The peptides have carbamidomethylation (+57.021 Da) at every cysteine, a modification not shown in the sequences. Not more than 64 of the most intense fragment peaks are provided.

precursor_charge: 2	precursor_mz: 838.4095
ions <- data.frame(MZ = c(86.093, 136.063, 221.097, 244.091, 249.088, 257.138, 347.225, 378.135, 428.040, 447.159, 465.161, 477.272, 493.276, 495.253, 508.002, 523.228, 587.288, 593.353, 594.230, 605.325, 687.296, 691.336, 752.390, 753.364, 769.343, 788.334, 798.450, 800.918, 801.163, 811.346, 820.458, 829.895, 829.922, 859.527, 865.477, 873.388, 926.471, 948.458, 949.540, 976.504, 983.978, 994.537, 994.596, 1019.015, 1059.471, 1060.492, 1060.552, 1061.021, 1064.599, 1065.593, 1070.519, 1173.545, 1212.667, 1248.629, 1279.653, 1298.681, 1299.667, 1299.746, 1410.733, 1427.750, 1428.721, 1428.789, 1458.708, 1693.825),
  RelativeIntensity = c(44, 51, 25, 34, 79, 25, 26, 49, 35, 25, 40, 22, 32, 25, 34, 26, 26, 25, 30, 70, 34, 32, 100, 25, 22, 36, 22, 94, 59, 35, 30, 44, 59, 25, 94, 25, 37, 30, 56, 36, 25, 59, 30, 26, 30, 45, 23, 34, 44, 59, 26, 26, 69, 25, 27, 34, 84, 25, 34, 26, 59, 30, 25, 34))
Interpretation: M[+15.9949]TESFAQLFEESLK (prob. 99%)
PTMs: oxidation on M1
Molecular formula: C74H114N16O26S
Calculated mass: 1674.7811 Da
Mass error: +13.9 ppm
Intensity explained: 27%
Protein match: Small ribosomal subunit protein bS1 (rpsA, P0AG69)
Residues: 1-14
Organism: Escherichia coli
Measured neutral mass: 1674.804 Da
Assigned peaks: 347.23 is y3, 605.33 is y5, 752.39 is y6, 865.48 is y7, 1298.68 is y11, 249.09 is b2, 378.14 is b3, 465.16 is b4, 811.35 is b7, 976.50 is y8-NH3, 447.16 is b4-H2O, 594.23 is b5-H2O, 221.10 is a2, 829.90 is parent-NH3++

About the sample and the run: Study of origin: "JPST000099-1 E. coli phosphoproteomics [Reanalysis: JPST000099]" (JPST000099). In terms of species, the sample is from Escherichia coli. Sample details: extract: phosphopeptide enrichment. Digested with trypsin. Measured on TripleTOF 5600.